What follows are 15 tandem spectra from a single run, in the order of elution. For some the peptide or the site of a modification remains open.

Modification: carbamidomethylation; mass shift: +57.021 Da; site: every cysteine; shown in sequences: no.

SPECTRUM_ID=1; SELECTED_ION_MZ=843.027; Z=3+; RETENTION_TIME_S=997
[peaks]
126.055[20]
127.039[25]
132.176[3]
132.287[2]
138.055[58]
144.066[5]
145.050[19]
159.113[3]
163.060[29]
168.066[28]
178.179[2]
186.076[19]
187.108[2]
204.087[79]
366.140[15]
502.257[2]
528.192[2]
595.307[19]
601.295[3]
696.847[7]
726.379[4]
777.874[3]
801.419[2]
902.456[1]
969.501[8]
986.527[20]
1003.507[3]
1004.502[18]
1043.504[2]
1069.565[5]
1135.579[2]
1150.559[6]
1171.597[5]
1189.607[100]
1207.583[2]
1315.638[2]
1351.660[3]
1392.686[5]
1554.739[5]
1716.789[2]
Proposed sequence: SVTTSLHN(+1540.53)K (prob. 90%)
Peak identities: Y1 1189.607 | HexNAc oxonium 204.087 | HexNAc fragment oxonium 138.055 | HexNAc-2H2O oxonium 168.066 | Y0 986.527 | Y1 2+ 595.307 | HexNAc-H2O oxonium 186.076 | HexHexNAc oxonium 366.140 | Y2 2+ 696.847 | Y2 1392.686 | HexNAc fragment oxonium 144.066 | Y3 1554.739 | b7 726.379 | a2 159.113 | Y3 2+ 777.874 | Hex2HexNAc oxonium 528.192 | b2 187.108 | Y4 1716.789

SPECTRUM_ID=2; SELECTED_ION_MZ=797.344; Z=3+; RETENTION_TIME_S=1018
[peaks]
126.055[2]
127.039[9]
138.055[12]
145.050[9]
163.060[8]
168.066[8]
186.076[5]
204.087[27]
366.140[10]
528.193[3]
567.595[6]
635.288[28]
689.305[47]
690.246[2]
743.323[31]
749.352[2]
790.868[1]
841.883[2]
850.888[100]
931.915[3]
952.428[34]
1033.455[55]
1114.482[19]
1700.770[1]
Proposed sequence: no confident match

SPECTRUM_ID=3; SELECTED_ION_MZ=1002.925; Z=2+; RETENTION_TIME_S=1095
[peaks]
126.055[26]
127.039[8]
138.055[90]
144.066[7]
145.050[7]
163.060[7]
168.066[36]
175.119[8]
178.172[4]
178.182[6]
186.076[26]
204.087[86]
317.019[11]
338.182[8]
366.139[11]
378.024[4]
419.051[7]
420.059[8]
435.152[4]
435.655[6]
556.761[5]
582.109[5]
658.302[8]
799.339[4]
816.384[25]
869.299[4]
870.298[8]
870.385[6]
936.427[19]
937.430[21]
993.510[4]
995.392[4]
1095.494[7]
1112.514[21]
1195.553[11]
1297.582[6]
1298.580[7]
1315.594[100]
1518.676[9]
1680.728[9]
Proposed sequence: KN(+892.32)ASNMEYR (prob. 90%)
Peak identities: Y1 1315.594 | HexNAc fragment oxonium 138.055 | HexNAc oxonium 204.087 | HexNAc-2H2O oxonium 168.066 | HexNAc-H2O oxonium 186.076 | Y0 1112.514 | HexHexNAc oxonium 366.139 | Y3 1680.728 | Y2 1518.676 | y1 175.119 | Y1 2+ 658.302 | y2 338.182 | HexNAc fragment oxonium 144.066 | y7 870.385 | Y0 2+ 556.761 | y6 799.339

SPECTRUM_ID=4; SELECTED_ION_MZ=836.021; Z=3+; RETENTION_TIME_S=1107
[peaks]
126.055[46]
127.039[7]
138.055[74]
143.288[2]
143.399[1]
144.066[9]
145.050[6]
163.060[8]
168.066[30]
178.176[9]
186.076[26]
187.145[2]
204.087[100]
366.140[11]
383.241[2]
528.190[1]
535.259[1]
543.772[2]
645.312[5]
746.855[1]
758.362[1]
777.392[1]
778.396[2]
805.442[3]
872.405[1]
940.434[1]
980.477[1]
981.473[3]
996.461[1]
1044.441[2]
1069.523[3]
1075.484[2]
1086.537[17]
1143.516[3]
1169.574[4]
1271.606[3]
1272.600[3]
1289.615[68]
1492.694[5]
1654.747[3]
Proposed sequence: TLN(+1419.50)CSGAHVK (prob. 90%)
Peak identities: HexNAc oxonium 204.087 | HexNAc fragment oxonium 138.055 | Y1 1289.615 | HexNAc-2H2O oxonium 168.066 | HexNAc-H2O oxonium 186.076 | Y0 1086.537 | HexHexNAc oxonium 366.140 | HexNAc fragment oxonium 144.066 | Y1 2+ 645.312 | Y2 1492.694 | Y3 1654.747 | a2 187.145 | Y0 2+ 543.772 | y3 383.241 | y8 872.405 | Hex2HexNAc oxonium 528.190 | b9 940.434 | Y2 2+ 746.855 | y7 758.362

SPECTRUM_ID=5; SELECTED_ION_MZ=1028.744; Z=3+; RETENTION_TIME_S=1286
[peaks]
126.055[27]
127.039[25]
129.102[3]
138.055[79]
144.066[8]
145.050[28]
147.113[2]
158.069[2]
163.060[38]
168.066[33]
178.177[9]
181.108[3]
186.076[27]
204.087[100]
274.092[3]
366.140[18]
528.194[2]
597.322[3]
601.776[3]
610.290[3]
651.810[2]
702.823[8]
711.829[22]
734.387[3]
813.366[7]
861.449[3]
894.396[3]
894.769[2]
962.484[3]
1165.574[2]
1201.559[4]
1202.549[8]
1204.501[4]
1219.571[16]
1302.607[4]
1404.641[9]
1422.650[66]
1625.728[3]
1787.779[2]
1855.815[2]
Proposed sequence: ENQNHSYSLK, glycosylated (about 1865 Da of glycan, composition uncertain) (prob. 90%)
Peak identities: HexNAc oxonium 204.087 | HexNAc fragment oxonium 138.055 | Y1 1422.650 | HexNAc-2H2O oxonium 168.066 | HexNAc-H2O oxonium 186.076 | Y1 2+ 711.829 | HexHexNAc oxonium 366.140 | Y0 1219.571 | HexNAc fragment oxonium 144.066 | Y2 2+ 813.366 | Y2 1625.728 | y1-H2O 129.102 | Y0 2+ 610.290 | y6 734.387 | Y3 2+ 894.396 | y5 597.322 | Y3 1787.779 | Hex2HexNAc oxonium 528.194 | y1 147.113

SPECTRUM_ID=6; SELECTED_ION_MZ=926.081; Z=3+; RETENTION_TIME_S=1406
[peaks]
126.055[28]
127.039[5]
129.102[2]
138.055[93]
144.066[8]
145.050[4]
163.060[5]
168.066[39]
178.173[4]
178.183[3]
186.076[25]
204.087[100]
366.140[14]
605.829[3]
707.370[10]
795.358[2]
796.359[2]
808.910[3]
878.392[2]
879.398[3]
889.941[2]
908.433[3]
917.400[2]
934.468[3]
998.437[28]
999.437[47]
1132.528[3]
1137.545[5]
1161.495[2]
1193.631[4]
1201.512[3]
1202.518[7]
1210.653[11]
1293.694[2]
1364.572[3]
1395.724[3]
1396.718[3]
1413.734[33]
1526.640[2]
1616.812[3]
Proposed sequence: unidentified

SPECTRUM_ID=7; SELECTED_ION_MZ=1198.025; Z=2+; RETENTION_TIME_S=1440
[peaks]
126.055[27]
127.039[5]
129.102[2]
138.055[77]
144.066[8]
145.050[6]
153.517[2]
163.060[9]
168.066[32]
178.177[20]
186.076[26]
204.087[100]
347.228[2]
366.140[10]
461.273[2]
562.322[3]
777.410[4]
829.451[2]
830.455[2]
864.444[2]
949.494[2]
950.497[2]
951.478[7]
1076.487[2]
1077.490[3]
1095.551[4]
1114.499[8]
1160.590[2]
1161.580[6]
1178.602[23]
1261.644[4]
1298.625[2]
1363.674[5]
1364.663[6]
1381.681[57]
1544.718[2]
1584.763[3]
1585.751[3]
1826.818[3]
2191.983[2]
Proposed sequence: LNSSSQTNSLK carrying about 1216 Da of N-glycan of unsettled composition (prob. 90%)
Peak identities: HexNAc oxonium 204.087 | HexNAc fragment oxonium 138.055 | Y1 1381.681 | HexNAc-2H2O oxonium 168.066 | HexNAc-H2O oxonium 186.076 | Y0 1178.602 | HexHexNAc oxonium 366.140 | HexNAc fragment oxonium 144.066 | y9 951.478 | y7 777.410 | y5 562.322 | Y2 1584.763 | y4 461.273 | y1-H2O 129.102 | y8 864.444 | y3 347.228

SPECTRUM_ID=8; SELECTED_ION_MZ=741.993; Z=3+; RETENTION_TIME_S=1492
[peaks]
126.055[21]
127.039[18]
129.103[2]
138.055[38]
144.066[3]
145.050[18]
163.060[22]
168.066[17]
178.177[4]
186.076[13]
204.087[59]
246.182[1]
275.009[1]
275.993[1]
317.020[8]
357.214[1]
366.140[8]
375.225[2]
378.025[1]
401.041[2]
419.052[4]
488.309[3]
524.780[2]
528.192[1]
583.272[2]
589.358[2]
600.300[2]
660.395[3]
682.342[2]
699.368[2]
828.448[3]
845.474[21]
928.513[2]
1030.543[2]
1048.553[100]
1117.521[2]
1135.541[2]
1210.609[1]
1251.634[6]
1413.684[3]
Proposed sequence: ANATIEVK, glycosylated (about 1378 Da of glycan, composition uncertain) (prob. 90%)
Peak identities: Y1 1048.553 | HexNAc oxonium 204.087 | HexNAc fragment oxonium 138.055 | Y0 845.474 | HexNAc-2H2O oxonium 168.066 | HexNAc-H2O oxonium 186.076 | HexHexNAc oxonium 366.140 | Y2 1251.634 | Y3 1413.684 | HexNAc fragment oxonium 144.066 | y4 488.309 | y6 660.395 | Y1 2+ 524.780 | y3 375.225 | y5 589.358 | b6 600.300 | b6-NH3 583.272 | y1-H2O 129.103 | b7-NH3 682.342 | b7 699.368 | y2 246.182 | y3-H2O 357.214 | Hex2HexNAc oxonium 528.192

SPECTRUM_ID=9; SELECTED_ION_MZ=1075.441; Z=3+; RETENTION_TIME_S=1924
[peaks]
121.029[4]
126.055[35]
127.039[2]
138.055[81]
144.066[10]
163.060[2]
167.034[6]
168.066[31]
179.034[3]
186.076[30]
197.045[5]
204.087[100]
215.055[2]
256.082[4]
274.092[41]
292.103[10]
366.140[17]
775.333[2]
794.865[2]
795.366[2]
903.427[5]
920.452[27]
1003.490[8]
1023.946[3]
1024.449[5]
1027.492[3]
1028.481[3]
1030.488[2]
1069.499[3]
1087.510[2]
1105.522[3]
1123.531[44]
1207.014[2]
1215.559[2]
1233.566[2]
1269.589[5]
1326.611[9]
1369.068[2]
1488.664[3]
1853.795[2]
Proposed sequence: none found

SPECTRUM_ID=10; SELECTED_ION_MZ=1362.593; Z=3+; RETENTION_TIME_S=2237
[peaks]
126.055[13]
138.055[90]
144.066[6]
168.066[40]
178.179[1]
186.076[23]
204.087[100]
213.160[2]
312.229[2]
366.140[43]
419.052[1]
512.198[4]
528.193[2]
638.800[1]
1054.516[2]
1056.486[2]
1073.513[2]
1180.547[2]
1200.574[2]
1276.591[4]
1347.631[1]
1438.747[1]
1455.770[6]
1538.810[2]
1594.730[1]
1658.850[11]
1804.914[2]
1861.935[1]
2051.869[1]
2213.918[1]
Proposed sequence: VLVAPPSEEANTTK carrying about 2629 Da of N-glycan of unsettled composition, taking the precursor as the M+1 isotope peak (prob. 90%)
Peak identities: HexNAc oxonium 204.087 | HexNAc fragment oxonium 138.055 | HexHexNAc oxonium 366.140 | HexNAc-2H2O oxonium 168.066 | HexNAc-H2O oxonium 186.076 | Y1 1658.850 | Y0 1455.770 | HexNAc fragment oxonium 144.066 | HexHexNAcFuc oxonium 512.198 | y10-NH3 1056.486 | Hex2HexNAc oxonium 528.193 | y10 1073.513 | Y1+Fuc 1804.914 | b3 312.229 | b2 213.160 | Y2 1861.935

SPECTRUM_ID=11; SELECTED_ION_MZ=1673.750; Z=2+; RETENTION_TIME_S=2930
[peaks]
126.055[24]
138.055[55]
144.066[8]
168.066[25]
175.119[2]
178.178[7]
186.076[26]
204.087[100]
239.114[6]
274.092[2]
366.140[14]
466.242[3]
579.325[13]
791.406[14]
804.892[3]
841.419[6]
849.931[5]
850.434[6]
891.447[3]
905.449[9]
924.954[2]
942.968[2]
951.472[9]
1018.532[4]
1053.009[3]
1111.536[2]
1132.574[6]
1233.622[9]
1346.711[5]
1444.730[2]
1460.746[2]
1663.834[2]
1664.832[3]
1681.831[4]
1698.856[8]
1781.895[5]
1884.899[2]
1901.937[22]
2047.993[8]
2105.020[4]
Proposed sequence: THN(+1647.61)LTNLNPDLQYR (prob. 90%)
Peak identities: HexNAc oxonium 204.087 | HexNAc fragment oxonium 138.055 | HexNAc-H2O oxonium 186.076 | HexNAc-2H2O oxonium 168.066 | Y1 1901.937 | y6 791.406 | HexHexNAc oxonium 366.140 | y4 579.325 | y7 905.449 | Y1 2+ 951.472 | b11 1233.622 | Y1+Fuc 2047.993 | HexNAc fragment oxonium 144.066 | Y0 1698.856 | b2 239.114 | Y0 2+ isotope 850.434 | y9 1132.574 | Y0 2+ 849.931 | y11 1346.711 | Y2 2105.020 | y8 1018.532 | b4 466.242 | Y2 2+ 1053.009 | y1 175.119 | y12 1460.746

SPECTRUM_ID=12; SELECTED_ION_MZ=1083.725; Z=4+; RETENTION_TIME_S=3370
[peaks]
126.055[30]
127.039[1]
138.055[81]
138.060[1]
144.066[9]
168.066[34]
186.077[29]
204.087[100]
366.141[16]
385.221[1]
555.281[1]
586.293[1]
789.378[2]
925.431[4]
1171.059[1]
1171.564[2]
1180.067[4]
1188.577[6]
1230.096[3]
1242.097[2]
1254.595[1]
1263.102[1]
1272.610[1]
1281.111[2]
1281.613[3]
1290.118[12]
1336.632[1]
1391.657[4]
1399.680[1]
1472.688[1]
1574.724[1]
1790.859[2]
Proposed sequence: HNFRPGTDFVVEYIDSNHTK carrying about 1956 Da of N-glycan of unsettled composition (prob. 90%)
Peak identities: HexNAc oxonium 204.087 | HexNAc fragment oxonium 138.055 | HexNAc-2H2O oxonium 168.066 | HexNAc-H2O oxonium 186.077 | HexHexNAc oxonium 366.141 | Y1 2+ 1290.118 | HexNAc fragment oxonium 144.066 | Y0 2+ 1188.577 | Y2 2+ 1391.657 | b8 925.431 | b15 1790.859 | b10 1171.564 | y5 586.293 | b4 555.281 | y3 385.221 | Y3 2+ 1472.688 | b12 1399.680

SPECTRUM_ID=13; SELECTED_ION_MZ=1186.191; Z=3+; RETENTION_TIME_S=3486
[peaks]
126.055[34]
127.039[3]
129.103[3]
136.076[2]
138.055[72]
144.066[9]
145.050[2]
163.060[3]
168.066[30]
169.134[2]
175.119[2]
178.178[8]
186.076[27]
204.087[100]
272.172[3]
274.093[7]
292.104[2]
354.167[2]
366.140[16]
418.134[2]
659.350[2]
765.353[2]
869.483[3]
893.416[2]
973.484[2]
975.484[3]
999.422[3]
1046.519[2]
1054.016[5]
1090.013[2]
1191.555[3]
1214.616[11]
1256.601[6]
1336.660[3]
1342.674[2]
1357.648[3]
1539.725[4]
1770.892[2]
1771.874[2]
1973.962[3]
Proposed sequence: ISNVTPADAGIYYCVK with an N-glycan of about 1785 Da, composition not settled, taking the precursor as the M+1 isotope peak (prob. 90%)
Peak identities: HexNAc oxonium 204.087 | HexNAc fragment oxonium 138.055 | HexNAc-2H2O oxonium 168.066 | HexNAc-H2O oxonium 186.076 | HexHexNAc oxonium 366.140 | HexNAc fragment oxonium 144.066 | y11 1256.601 | Y1 1973.962 | y1-H2O 129.103 | y12 1357.648 | y8 973.484 | immonium Y 136.076 | Y0 1770.892

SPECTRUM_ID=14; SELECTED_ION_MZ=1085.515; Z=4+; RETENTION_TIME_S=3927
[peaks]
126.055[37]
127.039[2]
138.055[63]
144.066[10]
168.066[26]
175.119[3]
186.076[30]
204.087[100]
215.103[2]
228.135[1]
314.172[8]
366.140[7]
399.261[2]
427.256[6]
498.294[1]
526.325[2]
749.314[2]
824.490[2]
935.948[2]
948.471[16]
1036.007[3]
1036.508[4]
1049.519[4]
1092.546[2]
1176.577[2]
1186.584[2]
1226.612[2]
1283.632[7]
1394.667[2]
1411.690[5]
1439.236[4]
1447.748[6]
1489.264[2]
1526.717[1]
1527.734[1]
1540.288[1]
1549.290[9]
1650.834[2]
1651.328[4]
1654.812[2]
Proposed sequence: VDVIVANLTVTDKDQPHTPAWNAAYR plus an N-glycan near 1445 Da; its composition is open (prob. 90%)
Peak identities: HexNAc oxonium 204.087 | HexNAc fragment oxonium 138.055 | HexNAc-H2O oxonium 186.076 | HexNAc-2H2O oxonium 168.066 | y8 948.471 | HexNAc fragment oxonium 144.066 | Y1 2+ 1549.290 | b3 314.172 | y11 1283.632 | HexHexNAc oxonium 366.140 | Y0 2+ 1447.748 | b4 427.256 | y12 1411.690 | y18 2+ isotope 1036.508 | y9 1049.519 | Y2 2+ isotope 1651.328 | y1 175.119 | y18 2+ 1036.007 | b8 824.490 | y10 1186.584 | y14 1654.812 | b5 526.325 | a4 399.261 | y12-NH3 1394.667 | b2 215.103 | y21-NH3 2+ 1176.577 | y16 2+ 935.948 | y19 2+ 1092.546 | Y2 2+ 1650.834 | internal-NL 228.135 | y13 1526.717

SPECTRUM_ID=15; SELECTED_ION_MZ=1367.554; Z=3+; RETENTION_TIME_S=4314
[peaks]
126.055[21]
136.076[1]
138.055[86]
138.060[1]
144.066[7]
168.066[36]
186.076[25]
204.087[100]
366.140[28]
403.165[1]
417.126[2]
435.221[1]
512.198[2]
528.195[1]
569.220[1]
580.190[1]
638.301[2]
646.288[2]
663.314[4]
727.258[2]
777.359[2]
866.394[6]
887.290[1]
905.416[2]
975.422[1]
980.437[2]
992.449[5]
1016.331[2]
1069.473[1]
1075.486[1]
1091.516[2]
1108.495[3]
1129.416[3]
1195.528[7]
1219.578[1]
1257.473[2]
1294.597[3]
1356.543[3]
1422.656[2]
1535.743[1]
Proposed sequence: not identified

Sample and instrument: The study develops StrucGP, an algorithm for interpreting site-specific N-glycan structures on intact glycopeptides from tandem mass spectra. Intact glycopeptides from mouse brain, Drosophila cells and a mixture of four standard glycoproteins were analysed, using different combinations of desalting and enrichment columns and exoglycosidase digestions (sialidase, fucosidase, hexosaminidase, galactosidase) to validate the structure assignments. Proteins reduced (DTT), alkylated (iodoacetamide), trypsin digested twice, desalted on C18/HLB; intact glycopeptides enriched by Oasis MAX and/or ZIC-HILIC in different orders; some treated with exoglycosidases; LC-MS/MS on Orbitrap Fusion Lumos with stepped collision energy. Enzyme used for proteolysis: trypsin. Spectra from Orbitrap Fusion Lumos, fragmentation method HCD.